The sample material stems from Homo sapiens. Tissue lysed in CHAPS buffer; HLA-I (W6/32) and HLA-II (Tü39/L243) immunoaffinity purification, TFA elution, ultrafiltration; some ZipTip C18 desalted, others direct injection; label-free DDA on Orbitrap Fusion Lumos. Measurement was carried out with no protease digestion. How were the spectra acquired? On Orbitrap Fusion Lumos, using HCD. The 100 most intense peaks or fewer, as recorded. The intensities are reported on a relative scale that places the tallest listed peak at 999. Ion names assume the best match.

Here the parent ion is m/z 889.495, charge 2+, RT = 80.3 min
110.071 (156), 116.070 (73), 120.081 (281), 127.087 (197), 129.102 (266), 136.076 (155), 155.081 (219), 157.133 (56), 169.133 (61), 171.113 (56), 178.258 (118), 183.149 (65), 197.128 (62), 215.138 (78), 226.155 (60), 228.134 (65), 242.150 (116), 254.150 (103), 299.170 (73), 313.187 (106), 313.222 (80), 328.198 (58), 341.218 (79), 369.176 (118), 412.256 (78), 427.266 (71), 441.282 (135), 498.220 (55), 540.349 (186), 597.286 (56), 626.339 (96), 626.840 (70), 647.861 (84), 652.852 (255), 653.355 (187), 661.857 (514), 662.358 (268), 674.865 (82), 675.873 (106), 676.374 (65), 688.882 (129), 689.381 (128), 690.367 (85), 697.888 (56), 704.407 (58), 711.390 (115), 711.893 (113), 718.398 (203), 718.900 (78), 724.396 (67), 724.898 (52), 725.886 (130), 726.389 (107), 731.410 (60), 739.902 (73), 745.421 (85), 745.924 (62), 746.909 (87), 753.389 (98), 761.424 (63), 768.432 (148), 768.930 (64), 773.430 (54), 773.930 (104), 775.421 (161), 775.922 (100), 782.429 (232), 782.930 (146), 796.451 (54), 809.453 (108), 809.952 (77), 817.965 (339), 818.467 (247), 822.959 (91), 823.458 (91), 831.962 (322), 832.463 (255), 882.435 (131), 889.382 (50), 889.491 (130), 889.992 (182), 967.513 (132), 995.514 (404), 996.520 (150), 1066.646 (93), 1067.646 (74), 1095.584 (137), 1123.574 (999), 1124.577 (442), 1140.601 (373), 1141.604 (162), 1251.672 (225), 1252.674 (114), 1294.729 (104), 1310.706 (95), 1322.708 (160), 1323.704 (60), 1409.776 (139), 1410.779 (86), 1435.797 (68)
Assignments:
ion	m/z
y1	116.070
y2	215.138
b2	155.081
b3	254.150
b4	369.176
b5	498.220
b6	597.286
b7	753.389
b8	882.435
b9	995.514
b10	1123.574
b11	1251.672
b11++	626.339
b12	1322.708
b12++	661.857
b13	1435.797
b13++	718.398
b14++	746.909
b15++	782.429
b16++	831.962
y2-H2O	197.128
b12-H2O++	652.852
b15-H2O++	773.430
b16-H2O++	822.959
a2	127.087
a3	226.155
a10	1095.584
parent++	889.491
internal IG	171.113
internal GAV	228.134
internal LQ	242.150
internal AIGA	313.187
internal KAI	313.222
internal QKA	328.198
internal IGAV	341.218
internal LQKA	441.282
b11++ isotope	626.840
b12-H2O++ isotope	653.355
b12++ isotope	662.358
b13++ isotope	718.900
b15++ isotope	782.930
b16-H2O++ isotope	823.458
b16++ isotope	832.463
parent++ isotope	889.992
b9 isotope	996.520
b10 isotope	1124.577
b11 isotope	1252.674
b12 isotope	1323.704
Best match: GPVDEVRELQKAIGAVP 0.99
Mods: none | Calculated mass: 1776.9734 Da | Matched intensity: 57% | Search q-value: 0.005 | Protein match: Cathepsin D (CTSD, P07339) | Species: Homo sapiens | Residues whose order the peaks leave open: G1-P2